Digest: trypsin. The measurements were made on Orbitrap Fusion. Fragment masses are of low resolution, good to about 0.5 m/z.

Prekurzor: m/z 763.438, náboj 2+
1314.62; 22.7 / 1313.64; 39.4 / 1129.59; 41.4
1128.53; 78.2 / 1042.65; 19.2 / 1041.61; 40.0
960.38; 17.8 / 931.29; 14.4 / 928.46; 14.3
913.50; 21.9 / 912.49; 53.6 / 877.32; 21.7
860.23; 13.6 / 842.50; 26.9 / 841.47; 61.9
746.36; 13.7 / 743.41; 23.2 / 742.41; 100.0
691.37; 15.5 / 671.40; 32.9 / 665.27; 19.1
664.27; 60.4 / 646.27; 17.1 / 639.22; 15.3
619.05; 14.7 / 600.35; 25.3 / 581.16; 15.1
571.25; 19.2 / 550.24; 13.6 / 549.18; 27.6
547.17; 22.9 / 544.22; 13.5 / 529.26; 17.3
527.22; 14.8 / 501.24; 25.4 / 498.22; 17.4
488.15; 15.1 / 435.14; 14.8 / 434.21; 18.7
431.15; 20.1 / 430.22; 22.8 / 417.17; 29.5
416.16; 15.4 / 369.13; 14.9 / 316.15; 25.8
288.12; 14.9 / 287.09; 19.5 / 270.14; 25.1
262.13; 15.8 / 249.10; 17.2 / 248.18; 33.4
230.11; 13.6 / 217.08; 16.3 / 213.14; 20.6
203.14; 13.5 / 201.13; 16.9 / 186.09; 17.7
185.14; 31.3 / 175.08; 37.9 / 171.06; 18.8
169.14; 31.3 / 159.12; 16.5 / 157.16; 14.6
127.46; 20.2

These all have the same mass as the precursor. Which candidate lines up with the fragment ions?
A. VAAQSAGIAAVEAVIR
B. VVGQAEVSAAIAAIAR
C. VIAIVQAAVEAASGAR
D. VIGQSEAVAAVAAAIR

It is D, VIGQSEAVAAVAAAIR.

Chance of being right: 99%
Fragment matches: y1 (175.08) | y2 (288.12) | y4 (430.22) | y5 (501.24) | y6 (600.35) | y7 (671.40) | y8 (742.41) | y9 (841.47) | y10 (912.49) | y11 (1041.61) | y12 (1128.53) | y14 (1313.64) | b2 (213.14) | b3 (270.14) | a2 (185.14) | y8+i (743.41) | y9+i (842.50) | y10+i (913.50) | y11+i (1042.65) | y12+i (1129.59) | y14+i (1314.62)